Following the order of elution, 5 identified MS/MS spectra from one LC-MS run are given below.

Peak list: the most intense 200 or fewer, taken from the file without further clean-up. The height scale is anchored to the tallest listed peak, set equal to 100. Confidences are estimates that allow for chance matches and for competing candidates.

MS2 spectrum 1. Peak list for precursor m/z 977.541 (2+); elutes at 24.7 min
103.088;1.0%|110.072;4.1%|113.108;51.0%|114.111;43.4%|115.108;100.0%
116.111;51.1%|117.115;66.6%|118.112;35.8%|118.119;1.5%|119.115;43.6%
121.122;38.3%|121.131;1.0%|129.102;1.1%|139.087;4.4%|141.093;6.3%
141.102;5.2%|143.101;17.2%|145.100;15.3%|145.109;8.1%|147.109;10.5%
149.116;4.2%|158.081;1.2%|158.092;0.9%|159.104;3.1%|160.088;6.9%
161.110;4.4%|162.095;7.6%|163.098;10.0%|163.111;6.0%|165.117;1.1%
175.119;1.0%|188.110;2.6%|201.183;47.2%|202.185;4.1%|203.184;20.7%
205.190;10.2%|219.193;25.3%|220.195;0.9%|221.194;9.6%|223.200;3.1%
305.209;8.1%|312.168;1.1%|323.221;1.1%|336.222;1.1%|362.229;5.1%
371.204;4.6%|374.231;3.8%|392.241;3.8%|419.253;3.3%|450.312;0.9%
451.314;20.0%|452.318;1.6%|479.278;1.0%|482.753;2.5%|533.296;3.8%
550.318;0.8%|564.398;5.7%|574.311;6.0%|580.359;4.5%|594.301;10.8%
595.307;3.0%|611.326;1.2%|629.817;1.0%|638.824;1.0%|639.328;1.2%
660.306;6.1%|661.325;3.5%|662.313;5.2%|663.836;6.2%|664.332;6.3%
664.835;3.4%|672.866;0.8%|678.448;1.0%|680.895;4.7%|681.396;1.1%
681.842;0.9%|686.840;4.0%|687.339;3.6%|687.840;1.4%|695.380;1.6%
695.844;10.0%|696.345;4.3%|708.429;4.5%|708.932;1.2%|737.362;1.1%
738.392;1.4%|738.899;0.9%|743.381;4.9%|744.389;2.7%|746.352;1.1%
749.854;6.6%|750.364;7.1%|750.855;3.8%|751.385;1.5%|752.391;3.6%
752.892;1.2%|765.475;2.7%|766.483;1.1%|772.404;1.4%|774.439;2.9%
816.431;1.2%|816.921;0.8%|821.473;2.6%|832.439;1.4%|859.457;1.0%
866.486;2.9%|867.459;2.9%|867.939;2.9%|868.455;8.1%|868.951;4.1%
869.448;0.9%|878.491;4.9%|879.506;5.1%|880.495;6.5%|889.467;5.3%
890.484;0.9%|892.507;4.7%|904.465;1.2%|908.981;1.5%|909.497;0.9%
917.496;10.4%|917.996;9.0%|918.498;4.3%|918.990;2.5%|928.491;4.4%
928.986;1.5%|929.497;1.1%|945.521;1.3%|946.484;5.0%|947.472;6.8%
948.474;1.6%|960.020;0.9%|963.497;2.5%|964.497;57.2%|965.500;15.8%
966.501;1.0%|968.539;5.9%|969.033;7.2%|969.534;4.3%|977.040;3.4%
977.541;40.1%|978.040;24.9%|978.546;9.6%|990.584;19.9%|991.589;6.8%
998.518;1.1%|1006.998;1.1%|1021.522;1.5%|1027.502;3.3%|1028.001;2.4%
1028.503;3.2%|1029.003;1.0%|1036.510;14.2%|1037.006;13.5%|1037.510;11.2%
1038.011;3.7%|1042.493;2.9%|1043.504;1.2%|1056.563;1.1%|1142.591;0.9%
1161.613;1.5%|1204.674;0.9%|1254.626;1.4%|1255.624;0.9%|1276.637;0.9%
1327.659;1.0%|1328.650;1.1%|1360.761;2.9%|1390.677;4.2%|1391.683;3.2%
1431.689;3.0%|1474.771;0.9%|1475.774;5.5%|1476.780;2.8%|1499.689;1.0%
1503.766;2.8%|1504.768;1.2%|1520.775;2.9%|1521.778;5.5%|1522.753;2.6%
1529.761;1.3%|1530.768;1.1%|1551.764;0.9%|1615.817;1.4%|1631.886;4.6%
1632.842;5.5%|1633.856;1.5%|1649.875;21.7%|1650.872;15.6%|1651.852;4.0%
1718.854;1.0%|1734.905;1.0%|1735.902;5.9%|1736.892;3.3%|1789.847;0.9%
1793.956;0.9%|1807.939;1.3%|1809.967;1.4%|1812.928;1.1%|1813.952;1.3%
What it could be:
* [iTRAQ8plex]-SSDRVDGPASNLK[iTRAQ8plex] (confident, 99%)
Theoretical neutral mass: 1953.0741 Da
Intensity explained: 56%
Cleavages seen: 10 of 12
Organism: Homo sapiens
Annotated peaks:
| m/z | ion |
|---|---|
| 451.314 | y1 |
| 564.398 | y2 |
| 678.448 | y3 |
| 765.475 | y4 |
| 990.584 | y7 |
| 1204.674 | y9 |
| 1360.761 | y10 |
| 680.895 | y10++ |
| 392.241 | b1 |
| 479.278 | b2 |
| 594.301 | b3 |
| 964.497 | b6 |
| 482.753 | b6++ |
| 1021.522 | b7 |
| 1276.637 | b10 |
| 638.824 | b10++ |
| 1390.677 | b11 |
| 695.844 | b11++ |
| 1503.766 | b12 |
| 752.391 | b12++ |
| 832.439 | b5-NH3 |
| 946.484 | b6-H2O |
| 947.472 | b6-NH3 |
| 629.817 | b10-H2O++ |
| 686.840 | b11-H2O++ |
| 743.381 | b12-H2O++ |
| 1475.774 | a12 |
| 968.539 | prec-H2O++ |
| 977.541 | prec++ |
| 371.204 | int DRV |
| 305.209 | tag ion |
| 113.108 | tag reporter |
| 114.111 | tag reporter |
| 115.108 | tag reporter |
| 116.111 | tag reporter |
| 117.115 | tag reporter |
| 118.112 | tag reporter |
| 118.119 | tag reporter |
| 119.115 | tag reporter |
| 121.122 | tag reporter |
| 452.318 | y1 isotope |
| 595.307 | b3 isotope |
| 639.328 | b10++ isotope |
| 681.396 | y10++ isotope |
| 687.339 | b11-H2O++ isotope |
| 687.840 | b11-H2O++ 2nd isotope |
| 696.345 | b11++ isotope |
| 752.892 | b12++ isotope |
| 766.483 | y4 isotope |
| 948.474 | b6-NH3 isotope |
| 965.500 | b6 isotope |
| 966.501 | b6 2nd isotope |
| 969.033 | prec-H2O++ isotope |
| 969.534 | prec-H2O++ 2nd isotope |
| 978.040 | prec++ isotope |
| 978.546 | prec++ 2nd isotope |
| 991.589 | y7 isotope |
| 1391.683 | b11 isotope |
| 1476.780 | a12 isotope |
| 1504.768 | b12 isotope |

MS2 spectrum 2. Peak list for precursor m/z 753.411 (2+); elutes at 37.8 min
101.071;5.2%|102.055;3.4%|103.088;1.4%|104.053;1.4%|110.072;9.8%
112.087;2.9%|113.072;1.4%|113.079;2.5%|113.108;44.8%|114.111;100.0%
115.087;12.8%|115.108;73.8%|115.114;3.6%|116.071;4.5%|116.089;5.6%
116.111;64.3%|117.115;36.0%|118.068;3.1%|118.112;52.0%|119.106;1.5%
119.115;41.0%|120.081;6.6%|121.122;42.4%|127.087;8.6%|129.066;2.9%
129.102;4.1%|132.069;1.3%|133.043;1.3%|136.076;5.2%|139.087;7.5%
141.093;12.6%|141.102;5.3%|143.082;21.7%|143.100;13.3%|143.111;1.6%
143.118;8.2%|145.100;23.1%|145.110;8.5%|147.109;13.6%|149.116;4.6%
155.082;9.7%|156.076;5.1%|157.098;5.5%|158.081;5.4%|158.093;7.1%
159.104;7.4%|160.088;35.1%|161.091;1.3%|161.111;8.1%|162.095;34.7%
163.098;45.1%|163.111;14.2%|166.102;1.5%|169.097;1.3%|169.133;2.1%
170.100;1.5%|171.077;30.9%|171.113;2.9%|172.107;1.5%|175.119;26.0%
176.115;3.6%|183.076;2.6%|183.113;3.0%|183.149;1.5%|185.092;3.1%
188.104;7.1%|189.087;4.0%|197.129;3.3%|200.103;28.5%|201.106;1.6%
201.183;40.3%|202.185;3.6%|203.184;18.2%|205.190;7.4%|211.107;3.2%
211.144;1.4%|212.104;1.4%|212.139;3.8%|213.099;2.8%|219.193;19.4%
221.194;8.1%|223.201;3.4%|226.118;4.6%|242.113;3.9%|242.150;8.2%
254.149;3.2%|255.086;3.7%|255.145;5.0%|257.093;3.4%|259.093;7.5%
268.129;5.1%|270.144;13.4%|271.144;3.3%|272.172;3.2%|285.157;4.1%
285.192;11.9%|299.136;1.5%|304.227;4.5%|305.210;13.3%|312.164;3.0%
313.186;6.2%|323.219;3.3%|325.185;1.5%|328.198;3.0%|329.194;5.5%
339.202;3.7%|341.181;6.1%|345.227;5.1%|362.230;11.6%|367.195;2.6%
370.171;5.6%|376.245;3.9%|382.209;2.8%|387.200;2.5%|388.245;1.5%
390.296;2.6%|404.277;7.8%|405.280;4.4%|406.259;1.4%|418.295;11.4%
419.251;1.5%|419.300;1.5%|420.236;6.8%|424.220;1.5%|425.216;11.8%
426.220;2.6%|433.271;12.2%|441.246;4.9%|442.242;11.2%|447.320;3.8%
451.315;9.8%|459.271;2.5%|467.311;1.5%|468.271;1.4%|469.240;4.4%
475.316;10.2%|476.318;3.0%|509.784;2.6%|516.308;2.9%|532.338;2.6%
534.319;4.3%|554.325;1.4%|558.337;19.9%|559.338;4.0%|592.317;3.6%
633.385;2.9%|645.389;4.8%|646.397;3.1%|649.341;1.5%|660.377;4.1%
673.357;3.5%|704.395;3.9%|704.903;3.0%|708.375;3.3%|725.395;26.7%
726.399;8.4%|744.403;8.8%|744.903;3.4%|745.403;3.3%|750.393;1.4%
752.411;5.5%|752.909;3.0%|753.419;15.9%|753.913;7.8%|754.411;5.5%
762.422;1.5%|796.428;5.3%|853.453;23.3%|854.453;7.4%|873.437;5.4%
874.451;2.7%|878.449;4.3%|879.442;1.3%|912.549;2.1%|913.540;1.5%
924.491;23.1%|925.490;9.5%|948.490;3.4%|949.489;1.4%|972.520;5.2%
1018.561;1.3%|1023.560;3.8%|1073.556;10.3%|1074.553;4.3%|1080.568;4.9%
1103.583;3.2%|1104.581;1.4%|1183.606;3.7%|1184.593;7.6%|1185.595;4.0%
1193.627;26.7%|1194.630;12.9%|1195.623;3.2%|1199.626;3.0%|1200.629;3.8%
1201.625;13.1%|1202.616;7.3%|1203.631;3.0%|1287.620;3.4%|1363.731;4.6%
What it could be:
* [iTRAQ8plex]-QTVEADVNGLR (fairly confident, 90%)
Theoretical neutral mass: 1504.8152 Da
Intensity explained: 36%
Cleavages seen: 9 of 10
Organism: Homo sapiens
Annotated peaks:
| m/z | ion |
|---|---|
| 175.119 | y1 |
| 345.227 | y3 |
| 459.271 | y4 |
| 558.337 | y5 |
| 673.357 | y6 |
| 744.403 | y7 |
| 873.437 | y8 |
| 972.520 | y9 |
| 1073.556 | y10 |
| 433.271 | b1 |
| 534.319 | b2 |
| 633.385 | b3 |
| 762.422 | b4 |
| 948.490 | b6 |
| 158.093 | y1-NH3 |
| 328.198 | y3-NH3 |
| 442.242 | y4-NH3 |
| 516.308 | b2-H2O |
| 1200.629 | b9-H2O |
| 753.419 | prec++ |
| 101.071 | Imm-Q |
| 102.055 | Imm-E |
| 112.087 | Imm-R-NH3 |
| 113.108 | tag reporter |
| 114.111 | tag reporter |
| 115.108 | tag reporter |
| 115.114 | tag reporter |
| 116.111 | tag reporter |
| 117.115 | tag reporter |
| 118.112 | tag reporter |
| 119.106 | tag reporter |
| 119.115 | tag reporter |
| 121.122 | tag reporter |
| 559.338 | y5 isotope |
| 745.403 | y7 isotope |
| 949.489 | b6 isotope |
| 1074.553 | y10 isotope |

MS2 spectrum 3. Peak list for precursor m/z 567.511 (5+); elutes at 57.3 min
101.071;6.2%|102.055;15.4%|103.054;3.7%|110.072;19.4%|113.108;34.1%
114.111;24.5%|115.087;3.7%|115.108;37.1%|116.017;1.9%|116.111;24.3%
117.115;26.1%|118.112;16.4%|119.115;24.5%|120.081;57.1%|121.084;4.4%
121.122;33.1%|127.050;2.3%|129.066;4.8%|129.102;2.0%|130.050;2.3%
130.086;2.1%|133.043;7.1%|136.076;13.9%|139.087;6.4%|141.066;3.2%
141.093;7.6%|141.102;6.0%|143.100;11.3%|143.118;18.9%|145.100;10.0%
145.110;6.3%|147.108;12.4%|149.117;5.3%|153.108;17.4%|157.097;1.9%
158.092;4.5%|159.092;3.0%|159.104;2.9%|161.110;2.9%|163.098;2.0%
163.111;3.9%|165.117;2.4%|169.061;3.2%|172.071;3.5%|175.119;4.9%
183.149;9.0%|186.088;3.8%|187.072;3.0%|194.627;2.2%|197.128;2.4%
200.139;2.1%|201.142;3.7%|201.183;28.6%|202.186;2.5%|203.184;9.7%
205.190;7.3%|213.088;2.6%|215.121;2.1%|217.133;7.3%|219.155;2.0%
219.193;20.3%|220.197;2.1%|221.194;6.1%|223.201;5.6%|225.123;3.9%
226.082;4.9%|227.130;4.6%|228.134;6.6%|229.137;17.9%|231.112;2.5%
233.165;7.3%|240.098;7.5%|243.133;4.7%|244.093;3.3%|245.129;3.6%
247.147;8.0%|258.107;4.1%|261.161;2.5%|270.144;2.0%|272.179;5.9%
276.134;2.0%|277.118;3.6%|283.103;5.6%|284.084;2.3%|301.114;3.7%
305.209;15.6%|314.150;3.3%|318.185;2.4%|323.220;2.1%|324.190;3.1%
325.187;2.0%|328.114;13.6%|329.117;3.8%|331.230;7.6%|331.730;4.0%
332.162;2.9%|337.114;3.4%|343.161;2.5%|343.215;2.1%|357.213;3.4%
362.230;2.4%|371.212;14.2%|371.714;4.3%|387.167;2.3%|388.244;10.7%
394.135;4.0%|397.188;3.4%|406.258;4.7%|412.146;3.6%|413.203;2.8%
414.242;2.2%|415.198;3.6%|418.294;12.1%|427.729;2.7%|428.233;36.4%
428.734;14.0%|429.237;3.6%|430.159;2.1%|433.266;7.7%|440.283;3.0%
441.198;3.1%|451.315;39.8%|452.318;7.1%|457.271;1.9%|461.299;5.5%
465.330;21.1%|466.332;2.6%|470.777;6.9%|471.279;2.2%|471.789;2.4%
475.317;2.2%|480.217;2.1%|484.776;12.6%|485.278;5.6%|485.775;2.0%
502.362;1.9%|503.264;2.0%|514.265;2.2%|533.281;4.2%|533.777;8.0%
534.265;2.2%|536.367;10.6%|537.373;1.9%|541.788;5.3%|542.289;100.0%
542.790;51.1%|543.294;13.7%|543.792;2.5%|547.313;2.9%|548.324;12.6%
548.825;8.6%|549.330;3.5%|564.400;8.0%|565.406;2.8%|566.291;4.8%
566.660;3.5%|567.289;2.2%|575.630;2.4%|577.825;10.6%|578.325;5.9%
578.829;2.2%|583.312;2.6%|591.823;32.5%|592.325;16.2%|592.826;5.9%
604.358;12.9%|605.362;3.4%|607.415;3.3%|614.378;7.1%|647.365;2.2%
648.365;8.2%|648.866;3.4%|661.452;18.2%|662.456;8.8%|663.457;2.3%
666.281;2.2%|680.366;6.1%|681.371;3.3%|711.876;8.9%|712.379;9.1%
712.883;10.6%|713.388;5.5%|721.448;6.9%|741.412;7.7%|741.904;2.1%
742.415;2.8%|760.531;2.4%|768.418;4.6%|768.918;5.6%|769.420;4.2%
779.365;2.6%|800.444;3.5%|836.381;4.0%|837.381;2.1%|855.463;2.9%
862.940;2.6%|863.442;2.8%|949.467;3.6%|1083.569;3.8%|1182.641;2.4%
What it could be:
* [iTRAQ8plex]-LGEHNIEVLEGNEQFINAAK[iTRAQ8plex] (fairly confident, 90%)
Theoretical neutral mass: 2832.5231 Da
Intensity explained: 31%
Cleavages seen: 8 of 19
Annotated peaks:
| m/z | ion |
|---|---|
| 451.315 | y1 |
| 548.324 | y7++ |
| 418.294 | b1 |
| 475.317 | b2 |
| 604.358 | b3 |
| 741.412 | b4 |
| 371.212 | b4++ |
| 855.463 | b5 |
| 428.233 | b5++ |
| 484.776 | b6++ |
| 101.071 | Imm-Q |
| 102.055 | Imm-E |
| 110.072 | Imm-H |
| 305.209 | tag ion |
| 113.108 | tag reporter |
| 114.111 | tag reporter |
| 115.108 | tag reporter |
| 116.111 | tag reporter |
| 117.115 | tag reporter |
| 118.112 | tag reporter |
| 119.115 | tag reporter |
| 121.122 | tag reporter |
| 371.714 | b4++ isotope |
| 428.734 | b5++ isotope |
| 429.237 | b5++ 2nd isotope |
| 452.318 | y1 isotope |
| 485.278 | b6++ isotope |
| 485.775 | b6++ 2nd isotope |
| 548.825 | y7++ isotope |
| 549.330 | y7++ 2nd isotope |
| 605.362 | b3 isotope |
| 742.415 | b4 isotope |

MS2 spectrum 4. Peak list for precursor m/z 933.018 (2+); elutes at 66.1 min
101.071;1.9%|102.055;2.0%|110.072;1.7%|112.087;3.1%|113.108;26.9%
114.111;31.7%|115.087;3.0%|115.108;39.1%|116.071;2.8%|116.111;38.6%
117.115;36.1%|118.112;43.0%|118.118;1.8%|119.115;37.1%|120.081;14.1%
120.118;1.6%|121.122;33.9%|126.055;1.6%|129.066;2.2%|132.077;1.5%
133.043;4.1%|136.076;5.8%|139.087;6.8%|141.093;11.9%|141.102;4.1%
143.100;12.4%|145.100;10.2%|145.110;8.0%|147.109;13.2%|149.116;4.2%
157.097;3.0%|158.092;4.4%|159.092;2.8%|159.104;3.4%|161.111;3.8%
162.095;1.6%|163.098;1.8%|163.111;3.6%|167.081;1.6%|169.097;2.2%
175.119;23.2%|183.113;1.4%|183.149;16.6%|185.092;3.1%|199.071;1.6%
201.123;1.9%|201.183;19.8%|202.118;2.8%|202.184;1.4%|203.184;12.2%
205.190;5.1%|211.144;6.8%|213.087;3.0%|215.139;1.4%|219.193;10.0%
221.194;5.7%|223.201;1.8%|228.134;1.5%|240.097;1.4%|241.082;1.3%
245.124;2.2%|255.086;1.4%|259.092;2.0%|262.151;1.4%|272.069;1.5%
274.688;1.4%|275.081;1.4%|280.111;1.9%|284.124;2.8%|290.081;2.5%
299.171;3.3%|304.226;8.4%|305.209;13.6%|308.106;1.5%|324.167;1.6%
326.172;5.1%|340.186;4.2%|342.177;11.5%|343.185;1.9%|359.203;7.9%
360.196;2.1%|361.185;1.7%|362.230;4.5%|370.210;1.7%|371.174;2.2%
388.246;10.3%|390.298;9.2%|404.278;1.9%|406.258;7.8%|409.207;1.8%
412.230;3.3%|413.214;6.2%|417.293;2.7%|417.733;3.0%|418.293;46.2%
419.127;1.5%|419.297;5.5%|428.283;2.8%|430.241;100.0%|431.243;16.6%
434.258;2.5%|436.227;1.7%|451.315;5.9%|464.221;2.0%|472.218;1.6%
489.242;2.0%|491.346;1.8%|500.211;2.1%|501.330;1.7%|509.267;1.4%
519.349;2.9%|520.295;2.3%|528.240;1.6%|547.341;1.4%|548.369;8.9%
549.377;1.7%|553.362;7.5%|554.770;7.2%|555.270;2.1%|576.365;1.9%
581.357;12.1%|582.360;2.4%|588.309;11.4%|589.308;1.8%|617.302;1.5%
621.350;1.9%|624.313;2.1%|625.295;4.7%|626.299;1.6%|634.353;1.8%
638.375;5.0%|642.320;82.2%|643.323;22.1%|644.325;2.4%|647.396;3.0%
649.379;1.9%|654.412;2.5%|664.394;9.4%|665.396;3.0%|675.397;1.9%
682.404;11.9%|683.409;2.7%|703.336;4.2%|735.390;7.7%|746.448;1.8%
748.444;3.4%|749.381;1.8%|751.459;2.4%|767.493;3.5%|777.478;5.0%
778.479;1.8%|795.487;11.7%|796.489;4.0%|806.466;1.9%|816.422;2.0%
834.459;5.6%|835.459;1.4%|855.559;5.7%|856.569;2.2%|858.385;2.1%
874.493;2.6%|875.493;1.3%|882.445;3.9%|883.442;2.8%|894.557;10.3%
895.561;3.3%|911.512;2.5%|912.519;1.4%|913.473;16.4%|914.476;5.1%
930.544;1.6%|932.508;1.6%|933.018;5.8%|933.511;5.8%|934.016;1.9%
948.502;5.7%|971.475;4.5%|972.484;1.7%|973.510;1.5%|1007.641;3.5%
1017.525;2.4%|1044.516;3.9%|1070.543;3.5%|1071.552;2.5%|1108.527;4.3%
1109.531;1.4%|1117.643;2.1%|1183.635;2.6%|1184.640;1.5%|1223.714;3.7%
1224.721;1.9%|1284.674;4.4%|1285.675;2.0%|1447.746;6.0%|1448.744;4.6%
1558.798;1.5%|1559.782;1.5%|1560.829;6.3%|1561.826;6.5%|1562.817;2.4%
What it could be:
* [iTRAQ8plex]-LYTLVLTDPDAPSR (confident, 99%)
Theoretical neutral mass: 1864.0249 Da
Intensity explained: 63%
Cleavages seen: 11 of 13
Organism: Homo sapiens
Annotated peaks:
| m/z | ion |
|---|---|
| 175.119 | y1 |
| 262.151 | y2 |
| 359.203 | y3 |
| 430.241 | y4 |
| 642.320 | y6 |
| 858.385 | y8 |
| 971.475 | y9 |
| 1070.543 | y10 |
| 1183.635 | y11 |
| 1284.674 | y12 |
| 1447.746 | y13 |
| 418.293 | b1 |
| 581.357 | b2 |
| 682.404 | b3 |
| 795.487 | b4 |
| 894.557 | b5 |
| 1007.641 | b6 |
| 1223.714 | b8 |
| 158.092 | y1-NH3 |
| 245.124 | y2-NH3 |
| 342.177 | y3-NH3 |
| 412.230 | y4-H2O |
| 413.214 | y4-NH3 |
| 528.240 | y5-NH3 |
| 624.313 | y6-H2O |
| 625.295 | y6-NH3 |
| 664.394 | b3-H2O |
| 777.478 | b4-H2O |
| 390.298 | a1 |
| 553.362 | a2 |
| 654.412 | a3 |
| 767.493 | a4 |
| 933.018 | prec++ |
| 141.102 | int AP-CO |
| 157.097 | int PS-CO |
| 167.081 | int PS-H2O |
| 169.097 | int AP |
| 185.092 | int PS |
| 213.087 | int DP |
| 215.139 | int TL |
| 284.124 | int PDA |
| 112.087 | Imm-R-NH3 |
| 136.076 | Imm-Y |
| 305.209 | tag ion |
| 113.108 | tag reporter |
| 114.111 | tag reporter |
| 115.108 | tag reporter |
| 116.111 | tag reporter |
| 117.115 | tag reporter |
| 118.112 | tag reporter |
| 118.118 | tag reporter |
| 119.115 | tag reporter |
| 120.118 | tag reporter |
| 121.122 | tag reporter |
| 419.297 | b1 isotope |
| 431.243 | y4 isotope |
| 582.360 | b2 isotope |
| 626.299 | y6-NH3 isotope |
| 643.323 | y6 isotope |
| 644.325 | y6 2nd isotope |
| 665.396 | b3-H2O isotope |
| 683.409 | b3 isotope |
| 778.479 | b4-H2O isotope |
| 796.489 | b4 isotope |
| 895.561 | b5 isotope |
| 933.511 | prec++ isotope |
| 934.016 | prec++ 2nd isotope |
| 972.484 | y9 isotope |
| 1071.552 | y10 isotope |
| 1184.640 | y11 isotope |
| 1224.721 | b8 isotope |
| 1285.675 | y12 isotope |
| 1448.744 | y13 isotope |

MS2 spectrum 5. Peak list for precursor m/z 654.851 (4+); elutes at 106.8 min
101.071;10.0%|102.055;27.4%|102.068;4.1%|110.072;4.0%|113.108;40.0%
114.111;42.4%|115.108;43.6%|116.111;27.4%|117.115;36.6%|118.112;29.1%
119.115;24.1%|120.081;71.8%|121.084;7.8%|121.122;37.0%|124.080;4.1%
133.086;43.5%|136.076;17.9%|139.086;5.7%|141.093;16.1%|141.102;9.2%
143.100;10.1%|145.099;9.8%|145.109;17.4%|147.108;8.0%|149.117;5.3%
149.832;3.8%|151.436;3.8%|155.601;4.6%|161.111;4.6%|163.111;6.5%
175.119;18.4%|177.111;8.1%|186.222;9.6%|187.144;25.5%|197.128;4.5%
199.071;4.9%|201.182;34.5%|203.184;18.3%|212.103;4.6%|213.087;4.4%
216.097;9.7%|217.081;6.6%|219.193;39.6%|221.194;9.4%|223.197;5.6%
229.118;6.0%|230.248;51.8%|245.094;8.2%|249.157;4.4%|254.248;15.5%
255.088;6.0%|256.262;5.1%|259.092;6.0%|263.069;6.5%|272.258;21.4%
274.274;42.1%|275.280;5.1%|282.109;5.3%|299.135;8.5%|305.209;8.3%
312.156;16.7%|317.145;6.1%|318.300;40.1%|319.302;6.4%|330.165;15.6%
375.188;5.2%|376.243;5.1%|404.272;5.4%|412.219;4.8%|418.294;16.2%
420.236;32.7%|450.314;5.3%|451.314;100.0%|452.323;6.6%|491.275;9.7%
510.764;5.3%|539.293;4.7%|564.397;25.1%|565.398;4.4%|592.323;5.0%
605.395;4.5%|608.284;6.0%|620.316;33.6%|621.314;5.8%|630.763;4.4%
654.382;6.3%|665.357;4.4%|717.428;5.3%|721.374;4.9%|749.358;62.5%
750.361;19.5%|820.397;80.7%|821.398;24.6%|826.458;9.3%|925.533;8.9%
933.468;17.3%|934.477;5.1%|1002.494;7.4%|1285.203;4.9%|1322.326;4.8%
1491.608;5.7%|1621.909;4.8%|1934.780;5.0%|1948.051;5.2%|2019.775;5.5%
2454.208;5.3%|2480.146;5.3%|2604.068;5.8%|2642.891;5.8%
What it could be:
* [iTRAQ8plex]-DAEEAISQTIDTIVDM[Oxidation]IK[iTRAQ8plex] (confident, 99%)
Theoretical neutral mass: 2615.3825 Da
Intensity explained: 49%
Cleavages seen: 10 of 17
Organism: Homo sapiens
Annotated peaks:
| m/z | ion |
|---|---|
| 451.314 | y1 |
| 564.397 | y2 |
| 826.458 | y4 |
| 925.533 | y5 |
| 420.236 | b1 |
| 491.275 | b2 |
| 620.316 | b3 |
| 749.358 | b4 |
| 820.397 | b5 |
| 933.468 | b6 |
| 1002.494 | b7-H2O |
| 592.323 | a3 |
| 299.135 | int SQT-H2O |
| 312.156 | int TID-H2O |
| 317.145 | int SQT |
| 330.165 | int TID |
| 101.071 | Imm-Q |
| 102.055 | Imm-E |
| 305.209 | tag ion |
| 113.108 | tag reporter |
| 114.111 | tag reporter |
| 115.108 | tag reporter |
| 116.111 | tag reporter |
| 117.115 | tag reporter |
| 118.112 | tag reporter |
| 119.115 | tag reporter |
| 121.122 | tag reporter |
| 565.398 | y2 isotope |
| 621.314 | b3 isotope |
| 750.361 | b4 isotope |
| 821.398 | b5 isotope |
| 934.477 | b6 isotope |

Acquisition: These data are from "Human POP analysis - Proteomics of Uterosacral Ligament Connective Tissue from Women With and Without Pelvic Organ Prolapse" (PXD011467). The sample was sourced from Homo sapiens. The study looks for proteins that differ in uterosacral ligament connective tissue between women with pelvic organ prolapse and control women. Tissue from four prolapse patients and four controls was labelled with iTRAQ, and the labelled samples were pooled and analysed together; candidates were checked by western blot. Sample details: material: uterosacral ligament connective tissue. The digest was prepared with trypsin. The measurements were made on Q Exactive.